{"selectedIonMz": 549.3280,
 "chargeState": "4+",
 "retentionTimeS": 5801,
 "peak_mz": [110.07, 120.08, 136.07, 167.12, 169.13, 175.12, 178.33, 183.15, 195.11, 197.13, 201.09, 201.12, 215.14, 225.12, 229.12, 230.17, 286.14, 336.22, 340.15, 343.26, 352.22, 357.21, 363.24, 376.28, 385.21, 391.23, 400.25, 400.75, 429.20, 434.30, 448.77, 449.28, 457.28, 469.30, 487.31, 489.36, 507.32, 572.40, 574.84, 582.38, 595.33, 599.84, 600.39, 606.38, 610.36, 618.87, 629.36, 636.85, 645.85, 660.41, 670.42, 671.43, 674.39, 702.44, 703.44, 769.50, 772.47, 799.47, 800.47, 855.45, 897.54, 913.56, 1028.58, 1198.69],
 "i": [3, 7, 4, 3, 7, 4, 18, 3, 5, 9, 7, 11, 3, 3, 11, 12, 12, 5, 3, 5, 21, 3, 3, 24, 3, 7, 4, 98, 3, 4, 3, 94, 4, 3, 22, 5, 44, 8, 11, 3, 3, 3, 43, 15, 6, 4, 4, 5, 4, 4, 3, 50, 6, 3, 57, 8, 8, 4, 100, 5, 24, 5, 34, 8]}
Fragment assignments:
376.28,y_1
507.32,y_2
606.38,y_3
703.44,y_4
352.22,y_4++
400.75,y_5++
897.54,y_6
449.28,y_6++
343.26,b_1
487.31,b_3
600.39,b_4
671.43,b_5
800.47,b_6
913.56,b_7
1028.58,b_8
1198.69,b_10
469.30,b_3-H2O
582.38,b_4-H2O
572.40,a_4
772.47,a_6
167.12,internal PP-CO
169.13,internal VP-CO
195.11,internal PP
197.13,internal VP
201.09,internal AE
201.12,internal SI
229.12,internal ID
286.14,internal DLG
385.21,internal DLGV
391.23,internal VPPP
429.20,internal AEID
230.17,tag ion
Ranking:
#1 [TMT6plex]-LGSIAEIDLGVPPPVMK[TMT6plex] | 0.99
Elemental formula: C95[13C]8H174N20[15N]2O27S
Monoisotopic mass: 2193.2849 Da
Error: -0.9 ppm
Matched intensity: 84%
Cleavages seen: 14 of 16
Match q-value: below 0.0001
Protein match: Serrate RNA effector molecule homolog (SRRT, Q9BXP5)
Protein positions: 134-150
Organism: Homo sapiens
Neutral mass: 2193.283 Da

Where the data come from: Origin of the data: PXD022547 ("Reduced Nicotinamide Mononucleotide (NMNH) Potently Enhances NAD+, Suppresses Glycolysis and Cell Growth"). The sample is from Homo sapiens. Conditions of this sample: material: cultured cells. The proteins had been digested by trypsin. Note that the data were acquired on Orbitrap Fusion Lumos with HCD fragmentation.